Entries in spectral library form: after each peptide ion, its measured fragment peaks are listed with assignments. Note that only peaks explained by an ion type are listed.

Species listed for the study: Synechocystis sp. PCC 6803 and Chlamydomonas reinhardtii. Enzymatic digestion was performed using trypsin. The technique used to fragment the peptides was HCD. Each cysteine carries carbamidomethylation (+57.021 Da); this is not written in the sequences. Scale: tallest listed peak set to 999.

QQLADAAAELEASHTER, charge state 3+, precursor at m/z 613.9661
143.081; 136 (AA internal) | 175.119; 99 (y1) | 187.071; 160 (AD internal) | 201.087; 158 (AE internal) | 239.114; 124 (b2-18) | 240.098; 418 (b2-17) |
257.125; 140 (b2) | 258.108; 232 (ADA internal) | 300.155; 136 (LAD internal) | 329.145; 169 (ADAA internal) | 352.196; 109 (b3-18) | 353.180; 327 (b3-17) |
405.208; 160 (y3) | 471.735; 112 (y8^2) | 536.255; 98 (y9^2) | 538.262; 109 (b5-18) | 542.266; 224 (y4) | 571.772; 214 (y10^2) |
607.293; 166 (y11^2) | 607.962; 102 (precursor-18^3) | 609.297; 127 (b6-18) | 629.298; 372 (y5) | 680.334; 265 (b7-18) | 700.333; 830 (y6) |
735.844; 181 (y14^2) | 751.374; 252 (b8-18) | 811.362; 85 (y7-18) | 829.376; 999 (y7) | 880.411; 403 (b9-18) | 942.461; 622 (y8) |
1071.503; 383 (y9) | 1142.540; 379 (y10) | 1213.575; 117 (y11)
Reliability: firm

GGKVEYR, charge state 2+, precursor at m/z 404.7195
175.119; 158 (y1) | 338.182; 372 (y2) | 342.213; 148 (b4) | 467.223; 458 (y3) | 566.291; 999 (y4)
Reliability: firm